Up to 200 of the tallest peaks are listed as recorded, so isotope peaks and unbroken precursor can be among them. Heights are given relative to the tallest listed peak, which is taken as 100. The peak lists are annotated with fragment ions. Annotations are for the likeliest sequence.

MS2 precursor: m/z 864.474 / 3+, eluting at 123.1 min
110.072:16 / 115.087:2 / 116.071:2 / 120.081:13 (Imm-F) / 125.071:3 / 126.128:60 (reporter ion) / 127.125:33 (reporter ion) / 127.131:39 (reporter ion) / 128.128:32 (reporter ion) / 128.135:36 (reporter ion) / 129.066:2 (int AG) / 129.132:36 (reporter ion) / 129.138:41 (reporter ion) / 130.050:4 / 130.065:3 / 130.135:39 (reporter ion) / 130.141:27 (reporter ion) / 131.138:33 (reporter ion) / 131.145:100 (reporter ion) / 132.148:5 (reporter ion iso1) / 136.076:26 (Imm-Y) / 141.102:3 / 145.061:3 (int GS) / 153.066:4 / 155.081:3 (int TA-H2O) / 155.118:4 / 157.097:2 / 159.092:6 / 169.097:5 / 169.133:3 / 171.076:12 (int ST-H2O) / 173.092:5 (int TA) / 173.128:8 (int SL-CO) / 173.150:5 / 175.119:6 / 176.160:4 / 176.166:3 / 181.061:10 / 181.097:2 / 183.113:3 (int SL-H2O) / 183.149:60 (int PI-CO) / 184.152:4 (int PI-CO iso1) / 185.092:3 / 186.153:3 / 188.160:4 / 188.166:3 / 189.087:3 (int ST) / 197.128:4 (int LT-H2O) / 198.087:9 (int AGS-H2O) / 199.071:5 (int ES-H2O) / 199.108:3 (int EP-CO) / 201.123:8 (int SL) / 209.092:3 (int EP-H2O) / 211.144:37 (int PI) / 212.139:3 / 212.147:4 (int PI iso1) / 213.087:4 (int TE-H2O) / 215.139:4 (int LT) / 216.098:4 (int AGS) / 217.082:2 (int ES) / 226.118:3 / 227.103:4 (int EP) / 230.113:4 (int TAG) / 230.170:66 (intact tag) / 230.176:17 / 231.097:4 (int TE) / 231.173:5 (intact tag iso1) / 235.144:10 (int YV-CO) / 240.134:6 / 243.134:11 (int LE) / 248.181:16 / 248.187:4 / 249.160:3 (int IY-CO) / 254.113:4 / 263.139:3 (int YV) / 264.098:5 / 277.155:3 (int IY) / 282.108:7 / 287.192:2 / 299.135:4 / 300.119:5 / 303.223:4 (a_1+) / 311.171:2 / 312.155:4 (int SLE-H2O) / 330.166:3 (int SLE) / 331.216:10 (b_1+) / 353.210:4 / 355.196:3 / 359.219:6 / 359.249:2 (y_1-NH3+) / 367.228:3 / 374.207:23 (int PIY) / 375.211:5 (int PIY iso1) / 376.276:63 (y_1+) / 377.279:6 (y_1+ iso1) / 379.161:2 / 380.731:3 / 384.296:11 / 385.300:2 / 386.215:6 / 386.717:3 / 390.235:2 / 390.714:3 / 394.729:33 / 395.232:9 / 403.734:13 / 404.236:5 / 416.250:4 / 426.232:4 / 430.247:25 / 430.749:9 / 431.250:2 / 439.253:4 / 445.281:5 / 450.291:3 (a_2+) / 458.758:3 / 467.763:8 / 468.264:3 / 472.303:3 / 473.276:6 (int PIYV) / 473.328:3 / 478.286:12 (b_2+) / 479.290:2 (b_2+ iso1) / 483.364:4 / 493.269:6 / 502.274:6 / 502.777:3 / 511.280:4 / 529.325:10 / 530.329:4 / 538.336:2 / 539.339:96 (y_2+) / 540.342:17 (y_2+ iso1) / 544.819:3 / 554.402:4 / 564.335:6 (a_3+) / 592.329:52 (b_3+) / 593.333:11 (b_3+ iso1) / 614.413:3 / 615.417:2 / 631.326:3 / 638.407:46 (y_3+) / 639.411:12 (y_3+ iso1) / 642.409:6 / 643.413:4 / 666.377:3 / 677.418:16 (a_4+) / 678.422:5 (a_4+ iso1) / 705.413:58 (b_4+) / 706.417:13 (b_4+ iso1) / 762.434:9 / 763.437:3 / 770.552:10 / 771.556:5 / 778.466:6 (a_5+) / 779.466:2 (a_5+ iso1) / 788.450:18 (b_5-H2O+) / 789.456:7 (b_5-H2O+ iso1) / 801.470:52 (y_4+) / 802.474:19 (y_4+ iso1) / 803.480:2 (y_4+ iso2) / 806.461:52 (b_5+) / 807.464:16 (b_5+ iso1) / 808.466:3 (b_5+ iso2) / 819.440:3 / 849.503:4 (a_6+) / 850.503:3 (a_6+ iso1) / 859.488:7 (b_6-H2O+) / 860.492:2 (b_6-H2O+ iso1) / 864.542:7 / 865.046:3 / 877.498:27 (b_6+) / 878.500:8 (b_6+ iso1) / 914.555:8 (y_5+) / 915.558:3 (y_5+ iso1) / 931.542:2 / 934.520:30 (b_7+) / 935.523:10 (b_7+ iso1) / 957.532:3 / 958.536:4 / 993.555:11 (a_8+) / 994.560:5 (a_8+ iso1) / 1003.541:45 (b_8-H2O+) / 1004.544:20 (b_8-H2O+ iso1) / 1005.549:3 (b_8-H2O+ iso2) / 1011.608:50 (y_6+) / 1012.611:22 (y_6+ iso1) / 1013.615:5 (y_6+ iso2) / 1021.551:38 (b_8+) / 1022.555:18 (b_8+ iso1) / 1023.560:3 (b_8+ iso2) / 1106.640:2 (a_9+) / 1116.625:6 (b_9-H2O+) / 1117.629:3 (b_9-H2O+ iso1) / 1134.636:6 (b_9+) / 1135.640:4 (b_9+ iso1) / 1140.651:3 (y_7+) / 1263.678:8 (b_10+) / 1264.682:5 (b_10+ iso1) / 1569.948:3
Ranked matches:
  [+229.1629]-TFNLTAGSLESTEPIYVYK[+229.1629] 0.99
Modifications: a TMT 6/10/11-plex tag on the N-terminus and a TMT 6/10/11-plex tag on K19
Chemical formula: C114[13C]8H189N23[15N]2O36
Theoretical neutral mass: 2590.3936 Da
Backbone bonds with an ion: 17 of 18
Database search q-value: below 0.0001
Protein's organism: Homo sapiens

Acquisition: Sample: Homo sapiens. Sample conditions: run type: fraction series; material: cells; fraction: 6. Digestion protease: trypsin. The measurements used Q Exactive HF as the mass spectrometer and HCD for fragmentation.